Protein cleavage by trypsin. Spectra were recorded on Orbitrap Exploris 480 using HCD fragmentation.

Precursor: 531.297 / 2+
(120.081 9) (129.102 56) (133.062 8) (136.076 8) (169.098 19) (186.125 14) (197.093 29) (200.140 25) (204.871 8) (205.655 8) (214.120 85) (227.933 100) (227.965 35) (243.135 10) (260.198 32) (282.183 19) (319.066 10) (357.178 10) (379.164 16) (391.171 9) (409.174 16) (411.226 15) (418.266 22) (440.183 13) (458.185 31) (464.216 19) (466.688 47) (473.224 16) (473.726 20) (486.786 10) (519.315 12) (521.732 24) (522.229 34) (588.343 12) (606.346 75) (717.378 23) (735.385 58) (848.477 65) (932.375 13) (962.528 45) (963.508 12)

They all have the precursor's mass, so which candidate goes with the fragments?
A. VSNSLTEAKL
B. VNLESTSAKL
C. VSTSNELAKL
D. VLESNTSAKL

The answer is VNLESTSAKL, option B. Matched b and y fragment ions: 2 for A, 8 for B, 2 for C and 4 for D.

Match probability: 0.99
Annotation:
186.125 a(2)
197.093 b(2)-NH3
200.140 internal-AK
214.120 b(2)
243.135 internal-LE
260.198 y(2)
357.178 internal-NLE
418.266 y(4)
519.315 y(5)
588.343 y(6)-H2O
606.346 y(6)
717.378 y(7)-H2O
735.385 y(7)
848.477 y(8)
962.528 y(9)